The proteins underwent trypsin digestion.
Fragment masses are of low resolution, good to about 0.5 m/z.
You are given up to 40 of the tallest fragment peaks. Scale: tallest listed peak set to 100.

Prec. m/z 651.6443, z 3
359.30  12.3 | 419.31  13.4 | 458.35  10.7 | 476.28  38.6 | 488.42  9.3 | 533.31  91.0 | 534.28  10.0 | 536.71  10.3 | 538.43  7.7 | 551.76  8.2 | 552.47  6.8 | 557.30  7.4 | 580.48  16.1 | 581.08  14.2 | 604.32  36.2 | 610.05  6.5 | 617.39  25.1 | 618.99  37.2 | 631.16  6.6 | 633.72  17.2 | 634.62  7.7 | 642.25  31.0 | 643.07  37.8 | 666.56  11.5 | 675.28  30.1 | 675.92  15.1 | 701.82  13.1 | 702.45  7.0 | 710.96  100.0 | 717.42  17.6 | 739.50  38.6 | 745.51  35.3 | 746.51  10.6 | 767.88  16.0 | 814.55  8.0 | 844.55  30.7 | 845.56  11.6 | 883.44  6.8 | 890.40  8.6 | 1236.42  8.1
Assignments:
y7++ 359.30
y3 419.31
y4-H2O 458.35
y4 476.28
y5 533.31
y5 iso1 534.28
b4 538.43
y12++ 581.08
y6 604.32
b12-H2O++ 610.05
b5-H2O 617.39
b12++ 618.99
b13-H2O++ 666.56
b13++ 675.28
b14-H2O++ 701.82
b14++ 710.96
y7 717.42
b15++ 739.50
b16++ 767.88
b18++ 890.40
Assignment: VYM[Oxidation]QPASEGTGVIAGGPM[Oxidation]R - 0.90
Modifications: oxidation on M3 and oxidation on M18
Monoisotopic mass: 1951.9132 Da
Matched intensity: 65%
Cleavages seen: 8 of 18
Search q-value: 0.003
Neutral mass: 1951.911 Da
Order not shown by the fragments: V1-Q4, P5-S7, E8-V12, P17-M18